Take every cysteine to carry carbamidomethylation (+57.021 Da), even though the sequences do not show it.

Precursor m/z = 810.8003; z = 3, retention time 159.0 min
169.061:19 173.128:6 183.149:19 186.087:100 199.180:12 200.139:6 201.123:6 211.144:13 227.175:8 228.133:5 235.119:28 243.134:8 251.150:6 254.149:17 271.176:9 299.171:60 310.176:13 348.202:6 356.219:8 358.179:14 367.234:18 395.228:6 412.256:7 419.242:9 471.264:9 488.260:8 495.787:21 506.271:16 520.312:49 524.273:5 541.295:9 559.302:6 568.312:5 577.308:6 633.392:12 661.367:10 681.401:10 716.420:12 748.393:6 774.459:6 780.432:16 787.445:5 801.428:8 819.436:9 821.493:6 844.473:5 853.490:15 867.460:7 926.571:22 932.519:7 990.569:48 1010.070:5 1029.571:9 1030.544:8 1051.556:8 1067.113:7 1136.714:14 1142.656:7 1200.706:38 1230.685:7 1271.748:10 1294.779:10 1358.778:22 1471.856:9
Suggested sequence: ANLLEIAPHLSAPLPIM[+15.9949]LPLYK 0.99
PTMs: oxidation on M17 | Calculated mass: 2429.3756 Da | Share of listed intensity explained: 81% | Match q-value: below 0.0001 | From protein: Glycerol-3-phosphate dehydrogenase, mitochondrial (Gpd2, Q64521)
Peaks accounted for:
  310.176 y2
  520.312 y4
  633.392 y5
  780.432 y6
  990.569 y8
  495.787 y8(2+)
  1200.706 y10
  1271.748 y11
  1358.778 y12
  1471.856 y13
  853.490 y15(2+)
  1010.070 y18(2+)
  186.087 b2
  299.171 b3
  412.256 b4
  541.295 b5
  1230.685 b12
  926.571 y8-CH4SO
  1136.714 y10-CH4SO
  1294.779 y12-CH4SO
  821.493 y15-CH4SO(2+)
  169.061 b2-NH3
  395.228 b4-NH3
  524.273 b5-NH3
  471.264 b9-H2O(2+)
  271.176 a3
  173.128 internal LS-CO
  183.149 internal PL-CO
  199.180 internal LL-CO
  200.139 internal NL-CO
  201.123 internal LS
  211.144 internal PL
  227.175 internal LL
  228.133 internal NL
  235.119 internal PH
  243.134 internal LE
  251.150 internal HL
  348.202 internal PHL
  356.219 internal LLE
  358.179 internal PIM[+15.9949]
  419.242 internal IAPH
  506.271 internal PHLSA
  568.312 internal PLPIM[+15.9949]
  681.401 internal PLPIM[+15.9949]L

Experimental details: Taxonomy: Mus musculus. Experimental condition: material: whole brain; genotype: wild type (Grb2 fl/fl control). Digestion of the proteins employed trypsin. Instrument and fragmentation method: Q Exactive Plus, HCD.